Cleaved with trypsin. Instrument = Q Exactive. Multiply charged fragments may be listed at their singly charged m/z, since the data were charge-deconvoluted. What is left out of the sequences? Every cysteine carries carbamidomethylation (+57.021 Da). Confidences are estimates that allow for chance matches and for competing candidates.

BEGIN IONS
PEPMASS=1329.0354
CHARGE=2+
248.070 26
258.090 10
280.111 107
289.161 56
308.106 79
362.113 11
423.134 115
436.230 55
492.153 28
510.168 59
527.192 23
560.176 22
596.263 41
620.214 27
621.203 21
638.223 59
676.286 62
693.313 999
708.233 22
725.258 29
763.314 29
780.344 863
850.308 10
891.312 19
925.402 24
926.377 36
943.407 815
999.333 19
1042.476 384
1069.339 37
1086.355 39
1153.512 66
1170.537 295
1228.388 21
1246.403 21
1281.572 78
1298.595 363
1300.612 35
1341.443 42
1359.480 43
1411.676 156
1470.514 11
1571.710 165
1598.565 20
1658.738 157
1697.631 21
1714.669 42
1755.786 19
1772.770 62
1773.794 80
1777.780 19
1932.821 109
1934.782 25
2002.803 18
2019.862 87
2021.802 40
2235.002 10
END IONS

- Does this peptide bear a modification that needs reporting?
  None to report.

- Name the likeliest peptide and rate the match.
    CFDSQSCNSCIQQVYSPCFNR (confidence 99%)

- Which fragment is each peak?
  internal SC at 248.070, internal PC at 258.090, a2 at 280.111, y2 at 289.161, b2 at 308.106, internal SCN at 362.113, b3 at 423.134, y3 at 436.230, b4-H2O at 492.153, b4 at 510.168, y4 at 596.263, b5-H2O at 620.214, b5-NH3 at 621.203, b5 at 638.223, y5-NH3 at 676.286, y5 at 693.313, b6-NH3 at 708.233, b6 at 725.258, y6-NH3 at 763.314, y6 at 780.344, y7-H2O at 925.402, y7-NH3 at 926.377, y7 at 943.407, b8 at 999.333, y8 at 1042.476, b9-NH3 at 1069.339, b9 at 1086.355, y9-NH3 at 1153.512, y9 at 1170.537, b10-H2O at 1228.388, b10 at 1246.403, y10-NH3 at 1281.572, y10 at 1298.595, b11 at 1359.480, y11 at 1411.676, b12-NH3 at 1470.514, y12 at 1571.710, b13-NH3 at 1598.565, y13 at 1658.738, b14-NH3 at 1697.631, b14 at 1714.669, y14 at 1772.770, y15 at 1932.821, y16-NH3 at 2002.803, y16 at 2019.862

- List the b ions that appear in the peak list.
  b2, b3, b4, b5, b6, b8, b9, b10, b11 and b14.

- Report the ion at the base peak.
  The ion at m/z 693.313 is y5, corresponding to the last 5 residues (PCFNR), charge 1+.

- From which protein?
  Protein Aeq5-like1 (v1g237880, A7RFL3), residues 47 to 67.